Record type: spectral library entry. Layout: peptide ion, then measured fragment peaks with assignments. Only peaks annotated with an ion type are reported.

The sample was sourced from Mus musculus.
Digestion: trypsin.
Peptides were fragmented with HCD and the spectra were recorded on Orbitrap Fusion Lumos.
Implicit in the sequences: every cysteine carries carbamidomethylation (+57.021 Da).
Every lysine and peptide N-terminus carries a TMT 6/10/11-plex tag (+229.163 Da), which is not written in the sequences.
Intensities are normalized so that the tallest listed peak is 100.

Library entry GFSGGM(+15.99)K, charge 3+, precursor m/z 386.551
[120.08,3.3] [imm F]
[230.17,34.3] [intact tag]
[287.19,8.8] [b1]
[359.25,3.0] [y1-NH3]
[376.28,100.0] [y1]
[406.27,6.1] [a2]
[434.26,7.5] [b2]
[503.28,5.6] [b3-H2O]
[521.29,5.5] [b3]
[578.31,6.3] [b4]
[607.34,2.9] [a5]
[635.33,5.4] [b5]
ID confidence: confident

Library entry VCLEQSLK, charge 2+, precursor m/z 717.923
[230.17,100.0] [intact tag]
[301.24,33.0] [a1]
[329.24,30.3] [b1]
[376.28,49.5] [y1]
[461.27,7.8] [a2]
[489.27,30.6] [b2]
[489.36,15.3] [y2]
[574.36,14.1] [a3]
[576.39,21.6] [y3]
[602.35,15.8] [b3]
[703.40,9.0] [a4]
[704.45,24.1] [y4]
[708.92,5.7] [precursor-H2O++]
[709.41,6.3] [precursor-NH3++]
[731.40,38.8] [b4]
[831.46,9.9] [a5]
[833.49,22.3] [y5]
[859.45,26.3] [b5]
[918.49,8.5] [a6]
[928.48,7.3] [b6-H2O]
[946.49,27.2] [b6]
[946.57,15.7] [y6]
[1031.57,6.3] [a7]
[1059.57,12.8] [b7]
[1106.61,45.2] [y7]
ID confidence: confident

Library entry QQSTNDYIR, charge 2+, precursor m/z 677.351
[136.08,25.3] [imm Y]
[158.09,6.4] [y1-NH3]
[175.12,39.3] [y1]
[230.17,34.9] [intact tag]
[271.18,6.8] [y2-NH3]
[330.23,12.8] [a1]
[358.23,22.5] [b1]
[434.24,4.0] [y3-NH3]
[451.27,57.1] [y3]
[486.29,13.6] [b2]
[573.32,10.6] [b3]
[668.34,4.4] [precursor-H2O++]
[668.84,8.8] [precursor-NH3++]
[674.37,10.7] [b4]
[680.34,4.0] [y5]
[781.38,6.6] [y6]
[788.41,6.7] [b5]
[868.42,10.5] [y7]
[886.41,9.7] [b6-NH3]
[903.44,100.0] [b6]
[979.45,6.6] [y8-NH3]
[996.47,15.2] [y8]
[1038.51,9.2] [a7]
[1049.48,3.9] [b7-NH3]
[1066.50,21.3] [b7]
ID confidence: confident